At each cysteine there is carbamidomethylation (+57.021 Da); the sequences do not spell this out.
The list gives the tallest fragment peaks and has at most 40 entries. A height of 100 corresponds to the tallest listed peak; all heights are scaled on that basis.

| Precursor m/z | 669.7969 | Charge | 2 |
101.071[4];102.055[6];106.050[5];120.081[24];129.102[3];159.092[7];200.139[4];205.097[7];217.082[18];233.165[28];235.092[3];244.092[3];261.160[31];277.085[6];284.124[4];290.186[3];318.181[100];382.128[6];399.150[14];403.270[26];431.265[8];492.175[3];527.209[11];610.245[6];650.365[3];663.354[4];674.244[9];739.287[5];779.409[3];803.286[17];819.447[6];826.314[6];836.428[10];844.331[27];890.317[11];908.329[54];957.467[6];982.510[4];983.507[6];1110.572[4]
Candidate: IFGLPGEDQM[+15.9949]ES
Est. probability: 99%
Modifications: oxidation on M10; Mass error: -1.3 ppm; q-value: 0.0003; Precursor neutral mass: 1337.579 Da
Peaks accounted for: 106.050 (y1 +S), 235.092 (y2 +E), 382.128 (y3 +M[+15.9949]), 908.329 (y8), 261.160 (b2 +IF), 318.181 (b3 +G), 431.265 (b4 +L), 957.467 (b9), 217.082 (y2-H2O), 492.175 (y4-H2O), 844.331 (y8-CH4SO), 890.317 (y8-H2O), 233.165 (a2), 290.186 (a3), 403.270 (a4), 205.097 (int(FG)), 244.092 (int(DQ)), 277.085 (int(M[+15.9949]E)), 284.124 (int(PGE)), 399.150 (int(PGED)), 527.209 (int(PGEDQ)), 674.244 (int(PGEDQM[+15.9949])), 101.071 (Imm-Q), 102.055 (Imm-E), 120.081 (Imm-F)

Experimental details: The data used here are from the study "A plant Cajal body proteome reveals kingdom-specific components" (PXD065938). This one is from Nicotiana benthamiana. Experimental condition: material: leaf nuclear fractions and isolated Cajal bodies; extract: fluorescence-activated sorted nuclei and particles, crosslink reversed; method: label-free, Orbitrap Exploris 480, top20 HCD; pooled peak list. Cleaved with trypsin. Fragments with a clear isotope pattern were recalculated as singly charged ions.